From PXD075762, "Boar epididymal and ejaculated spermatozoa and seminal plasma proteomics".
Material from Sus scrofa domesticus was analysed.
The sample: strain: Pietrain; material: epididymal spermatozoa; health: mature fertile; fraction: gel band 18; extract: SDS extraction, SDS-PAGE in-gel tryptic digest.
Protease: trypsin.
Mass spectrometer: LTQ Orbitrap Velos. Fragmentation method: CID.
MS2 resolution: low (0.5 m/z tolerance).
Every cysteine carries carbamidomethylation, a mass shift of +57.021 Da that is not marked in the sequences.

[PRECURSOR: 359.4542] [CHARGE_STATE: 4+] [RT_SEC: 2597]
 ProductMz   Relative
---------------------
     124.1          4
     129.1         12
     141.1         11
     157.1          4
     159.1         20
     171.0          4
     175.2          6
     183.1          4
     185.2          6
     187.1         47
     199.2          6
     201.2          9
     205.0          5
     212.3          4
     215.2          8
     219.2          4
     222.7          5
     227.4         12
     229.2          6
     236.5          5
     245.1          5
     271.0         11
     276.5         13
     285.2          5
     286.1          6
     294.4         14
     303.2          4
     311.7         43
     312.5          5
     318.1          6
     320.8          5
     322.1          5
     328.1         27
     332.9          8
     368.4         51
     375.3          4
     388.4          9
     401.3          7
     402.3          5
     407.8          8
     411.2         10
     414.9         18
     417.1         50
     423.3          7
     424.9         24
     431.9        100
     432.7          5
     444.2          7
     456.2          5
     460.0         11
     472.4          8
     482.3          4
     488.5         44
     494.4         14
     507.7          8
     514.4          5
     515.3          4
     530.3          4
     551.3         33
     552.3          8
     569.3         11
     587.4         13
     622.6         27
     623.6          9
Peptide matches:
- GEREDLIAYLKK (near certain)
PTMs: none
Formula: C64H107N17O20
Mass error: -0.1 ppm
Share of listed intensity explained: 45%
Bonds covered: 7 of 11
Protein: Cytochrome c (CYCS, P62895)
Position in protein: 90-101
Taxon: Sus scrofa
Precursor neutral mass: 1433.788 Da
Ion assignments:
ion	m/z
a2	159.1
b2	187.1
y4++	276.5
b5++	294.4
y5++	311.7
y6++	368.4
y3	388.4
y10+++	417.1
y7++	424.9
b4	472.4
y4	551.3
y4 isotope	552.3
b5-H2O	569.3
b5	587.4
y5	622.6
y5 isotope	623.6